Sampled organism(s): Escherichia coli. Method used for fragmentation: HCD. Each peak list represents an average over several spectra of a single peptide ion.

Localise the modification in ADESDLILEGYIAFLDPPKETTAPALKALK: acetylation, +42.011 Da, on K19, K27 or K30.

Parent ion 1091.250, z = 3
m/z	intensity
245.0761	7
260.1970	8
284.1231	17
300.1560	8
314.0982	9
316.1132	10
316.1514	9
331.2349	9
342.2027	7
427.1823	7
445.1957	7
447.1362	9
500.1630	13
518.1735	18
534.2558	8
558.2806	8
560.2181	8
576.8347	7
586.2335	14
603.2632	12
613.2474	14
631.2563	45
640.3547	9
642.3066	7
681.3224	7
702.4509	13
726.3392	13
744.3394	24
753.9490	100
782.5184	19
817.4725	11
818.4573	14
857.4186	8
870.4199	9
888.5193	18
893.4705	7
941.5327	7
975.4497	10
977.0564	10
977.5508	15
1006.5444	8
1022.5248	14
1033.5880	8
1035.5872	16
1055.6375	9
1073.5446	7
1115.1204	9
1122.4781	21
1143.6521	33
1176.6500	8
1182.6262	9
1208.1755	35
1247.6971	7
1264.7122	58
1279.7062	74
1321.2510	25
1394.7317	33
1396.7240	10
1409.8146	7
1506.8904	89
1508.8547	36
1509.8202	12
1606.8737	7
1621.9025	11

It sits on K27: ADESDLILEGYIAFLDPPKETTAPALK[Acetyl]ALK. Modification at K27 explains y2 at 260.1970 and y3 at 331.2349; modification at K30 does not. y7 at 782.5184 and y10 at 1055.6375 will fit K27 but will not fit K19.

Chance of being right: 95%
Peaks accounted for: y2 260.20; y3 331.23; y7 782.52; y10 1055.64; y13 1409.81; y14 1506.89; y14++ 753.95; y15 1621.90; y17++ 941.53; y18++ 977.06; y19++ 1033.59; y20++ 1115.12; y21++ 1143.65; y22++ 1208.18; y23++ 1264.71; y24++ 1321.25; b3 316.11; b5 518.17; b6 631.26; b7 744.34; b8 857.42; b5-H2O 500.16; b6-H2O 613.25; b7-H2O 726.34; a6 603.26; int(DE) 245.08; int(LEG) 300.16; int(SDL) 316.15; int(DLI) 342.20; int(ESDL) 445.20; int(DESD) 447.14; y18++ isotope 977.55